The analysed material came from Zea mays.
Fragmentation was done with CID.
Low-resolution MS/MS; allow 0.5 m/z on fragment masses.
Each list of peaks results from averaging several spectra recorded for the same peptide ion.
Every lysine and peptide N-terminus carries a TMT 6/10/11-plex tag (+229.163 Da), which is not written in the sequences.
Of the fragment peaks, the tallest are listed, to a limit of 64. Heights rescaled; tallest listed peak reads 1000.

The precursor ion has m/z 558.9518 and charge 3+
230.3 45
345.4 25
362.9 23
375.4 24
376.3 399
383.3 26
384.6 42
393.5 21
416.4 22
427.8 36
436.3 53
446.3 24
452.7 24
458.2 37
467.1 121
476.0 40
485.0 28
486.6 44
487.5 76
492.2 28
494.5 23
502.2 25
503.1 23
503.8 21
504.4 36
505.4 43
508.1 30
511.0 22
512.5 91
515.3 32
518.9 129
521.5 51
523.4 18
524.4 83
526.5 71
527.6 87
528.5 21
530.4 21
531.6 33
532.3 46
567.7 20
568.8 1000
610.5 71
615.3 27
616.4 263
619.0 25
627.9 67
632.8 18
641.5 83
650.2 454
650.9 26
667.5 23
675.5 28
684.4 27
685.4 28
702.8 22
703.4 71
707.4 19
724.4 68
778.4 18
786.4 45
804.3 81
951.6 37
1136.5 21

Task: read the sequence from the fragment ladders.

The neutral mass of the precursor (m/z 558.9518, 3+) is 1673.834 Da.

y series, C-terminal residue first, counted from water plus a proton (19.018):
y1 376.3: +357.3 = K(+229.16)
y(n) 610.5: +234.2 = a gap of unknown composition
y(n) 724.4: +113.9 = N
From the final y ion to the full peptide (MH+): 950.4 = a gap of unknown composition

b-ion ladder, read starting at the N-terminus, from a single proton (1.007):
b1 345.4: +344.4 = D with the terminal +229.16
b2 416.4: +71.0 = A
b4 616.4: +200.0 = a gap, perhaps A + E, or C + P, or L/I + S, or T + V
b5 703.4: +87.0 = S
b6 804.3: +100.9 = T
b7 951.6: +147.3 = tentatively F, or M(+15.99)
b9 1136.5: +184.9 = a gap, perhaps A + N, or G + Q
The gap from the last b ion to the whole peptide (MH+, less water) is 520.3, which corresponds to a gap, perhaps K(+229.16) + Y

The complement of y 610.5 lies 71.2 from b 1136.5: A
The complement of y 376.3 lies 163.0 from b 1136.5: Y

These singly charged ions give only part of the sequence: DA[gap 200.0]ST[gap 147.3]NAYK.

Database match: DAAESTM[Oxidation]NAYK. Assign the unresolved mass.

- AE: calculated 200.080, observed 200.0
- M[Oxidation]: calculated 147.035, observed 147.3
The whole peptide comes to 1673.834 Da, against 1673.834 measured.

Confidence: firm, 99%
Ion assignments:
345.4 → b1
376.3 → y1
416.4 → b2
436.3 → y5^2
467.1 → b7-H2O^2
524.4 → b8-H2O^2
530.4 → y7^2
568.8 → b9^2
610.5 → y3
616.4 → b4
641.5 → b10-H2O^2
650.2 → b10^2
685.4 → b5-H2O
703.4 → b5
724.4 → y4
804.3 → b6
951.6 → b7
1136.5 → b9